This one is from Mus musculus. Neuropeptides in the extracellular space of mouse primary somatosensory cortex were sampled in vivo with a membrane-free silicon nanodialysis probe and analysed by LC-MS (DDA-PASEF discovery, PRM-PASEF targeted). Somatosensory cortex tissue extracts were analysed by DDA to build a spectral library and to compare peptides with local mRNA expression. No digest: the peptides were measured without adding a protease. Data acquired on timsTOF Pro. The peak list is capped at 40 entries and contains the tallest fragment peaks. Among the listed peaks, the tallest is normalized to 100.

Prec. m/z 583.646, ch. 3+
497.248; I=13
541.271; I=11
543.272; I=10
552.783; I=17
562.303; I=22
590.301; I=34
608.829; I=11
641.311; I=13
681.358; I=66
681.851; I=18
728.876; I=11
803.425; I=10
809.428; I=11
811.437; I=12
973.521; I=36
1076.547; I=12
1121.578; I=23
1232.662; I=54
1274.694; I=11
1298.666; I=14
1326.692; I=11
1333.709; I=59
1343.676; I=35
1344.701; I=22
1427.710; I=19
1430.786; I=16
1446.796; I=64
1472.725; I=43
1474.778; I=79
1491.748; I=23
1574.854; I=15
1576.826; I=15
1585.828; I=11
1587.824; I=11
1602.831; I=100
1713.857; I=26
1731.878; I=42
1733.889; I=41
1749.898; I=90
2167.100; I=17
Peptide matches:
1) FRAGSALNRMKELQQ (secure, 98%)
Modifications: none
Molecular formula: C74H125N25O22S
Calculated mass: 1747.9152 Da
Share of listed intensity explained: 42%
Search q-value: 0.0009
Neutral mass: 1747.916 Da
Annotated peaks: {"b6+": 590.301, "b9+": 973.521, "b10++": 552.783, "b11+": 1232.662, "b12++": 681.358, "b13+": 1474.778, "b14+": 1602.831, "y13-H2O+": 1427.710, "b12-H2O+": 1343.676, "b13-H2O++": 728.876, "b14-NH3+": 1585.828, "a6+": 562.303}